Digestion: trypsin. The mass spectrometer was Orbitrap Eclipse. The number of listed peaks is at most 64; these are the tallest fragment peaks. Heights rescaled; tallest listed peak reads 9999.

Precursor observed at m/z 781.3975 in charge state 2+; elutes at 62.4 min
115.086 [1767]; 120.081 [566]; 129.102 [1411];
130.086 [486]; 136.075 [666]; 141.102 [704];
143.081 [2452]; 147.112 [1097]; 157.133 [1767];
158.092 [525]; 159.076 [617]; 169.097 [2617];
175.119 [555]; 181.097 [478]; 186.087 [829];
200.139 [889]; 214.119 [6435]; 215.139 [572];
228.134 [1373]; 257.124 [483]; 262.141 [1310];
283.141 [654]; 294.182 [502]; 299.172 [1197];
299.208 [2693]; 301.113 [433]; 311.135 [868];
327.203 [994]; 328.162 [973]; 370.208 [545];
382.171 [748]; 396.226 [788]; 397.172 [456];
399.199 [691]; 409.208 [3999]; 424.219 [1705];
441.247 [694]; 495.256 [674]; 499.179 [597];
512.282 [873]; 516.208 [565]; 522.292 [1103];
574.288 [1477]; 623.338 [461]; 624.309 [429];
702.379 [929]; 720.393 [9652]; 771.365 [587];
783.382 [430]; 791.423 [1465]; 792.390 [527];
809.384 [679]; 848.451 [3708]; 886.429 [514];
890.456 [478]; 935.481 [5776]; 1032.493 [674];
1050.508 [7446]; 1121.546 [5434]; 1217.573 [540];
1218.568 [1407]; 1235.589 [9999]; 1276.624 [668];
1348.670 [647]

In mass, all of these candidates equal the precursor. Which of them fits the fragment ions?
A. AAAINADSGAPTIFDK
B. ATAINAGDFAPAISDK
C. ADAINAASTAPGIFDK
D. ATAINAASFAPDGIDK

Choice A, AAAINADSGAPTIFDK.

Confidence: 99%
Assignments: a2 (115.086), F immonium (120.081), y1-H2O (129.102), y1-NH3 (130.086), internal-AP-CO (141.102), b2 (143.081), y1 (147.112), internal-NA-CO (158.092), internal-AP (169.097), internal-NA (186.087), internal-IN-CO (200.139), b3 (214.119), internal-TI (215.139), internal-IN (228.134), y2 (262.141), internal-AIN (299.172), a4 (299.208), internal-NAD (301.113), b4 (327.203), internal-AAIN (370.208), y3 (409.208), b5-NH3 (424.219), b5 (441.247), b6-NH3 (495.256), b6 (512.282), y4 (522.292), internal-PTIFD (574.288), y5 (623.338), y6-H2O (702.379), y6 (720.393), b9 (771.365), y7 (791.423), y8 (848.451), y9 (935.481), y10-H2O (1032.493), y10 (1050.508), y11 (1121.546), y12-H2O (1217.573), y12-NH3 (1218.568), y12 (1235.589), y13 (1348.670)